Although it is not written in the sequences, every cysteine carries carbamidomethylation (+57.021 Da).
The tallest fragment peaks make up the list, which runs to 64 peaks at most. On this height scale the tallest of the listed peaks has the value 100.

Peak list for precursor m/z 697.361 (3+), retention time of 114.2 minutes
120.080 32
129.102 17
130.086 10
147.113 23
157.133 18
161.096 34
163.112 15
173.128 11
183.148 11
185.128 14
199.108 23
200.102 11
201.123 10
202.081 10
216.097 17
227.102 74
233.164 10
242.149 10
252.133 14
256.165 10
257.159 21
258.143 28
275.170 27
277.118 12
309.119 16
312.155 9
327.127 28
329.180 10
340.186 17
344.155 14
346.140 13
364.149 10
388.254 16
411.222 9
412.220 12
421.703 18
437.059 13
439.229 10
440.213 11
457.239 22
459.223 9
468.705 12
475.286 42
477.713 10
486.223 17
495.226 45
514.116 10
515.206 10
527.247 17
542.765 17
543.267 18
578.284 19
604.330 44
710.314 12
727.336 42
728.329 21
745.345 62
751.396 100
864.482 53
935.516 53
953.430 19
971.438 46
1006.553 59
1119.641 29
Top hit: QSQISSNPELAAIFESIQK (prob. 0.99)
Chemical formula: C91H148N24O32; Cleavages seen: 14 of 18; Protein: Cullin-associated NEDD8-dissociated protein 1 (CAND1, Q86VP6); Species: Homo sapiens; Precursor neutral mass: 2089.061 Da; Cleavage: one end was not made by the enzyme; Order taken from the database: Q1-S2, S5-N7, P8-E9
Interpreted peaks: imm(F) 120.080 | y(1)-18 129.102 | y(1)-17 130.086 | y(1) 147.113 | LA-28 internal 157.133 | IS-28 internal 173.128 | LA internal 185.128 | PE-28 internal 199.108 | IS internal 201.123 | SN internal 202.081 | b(2) 216.097 | PE internal 227.102 | QI internal 242.149 | LAA internal 256.165 | y(2)-18 257.159 | y(2)-17 258.143 | y(2) 275.170 | FE internal 277.118 | b(3)-17 327.127 | SQI internal 329.180 | PEL internal 340.186 | b(3) 344.155 | FES-18 internal 346.140 | FES internal 364.149 | y(3) 388.254 | PELA internal 411.222 | b(4)-18 439.229 | b(4)-17 440.213 | b(4) 457.239 | y(4) 475.286 | b(5)-17 527.247 | y(5) 604.330 | b(7)-18 727.336 | b(7) 745.345 | y(6) 751.396 | y(7) 864.482 | y(8) 935.516 | b(9)-18 953.430 | b(9) 971.438 | y(9) 1006.553 | y(10) 1119.641

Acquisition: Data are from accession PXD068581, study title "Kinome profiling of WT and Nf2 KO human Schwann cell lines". Sampled organism(s): Homo sapiens. Conditions of this sample: strain: hTERT ipn02.3 2lambda Schwann cell line; material: cultured Schwann cells; genotype: NF2 knockout; clone: NF2 knockout clone 3; medium: DMEM with 10% fetal bovine serum; extract: multiplexed kinase inhibitor bead (MIB) enrichment. Proteolytic enzyme: trypsin. The measurements used Q Exactive HF as the mass spectrometer and HCD for fragmentation.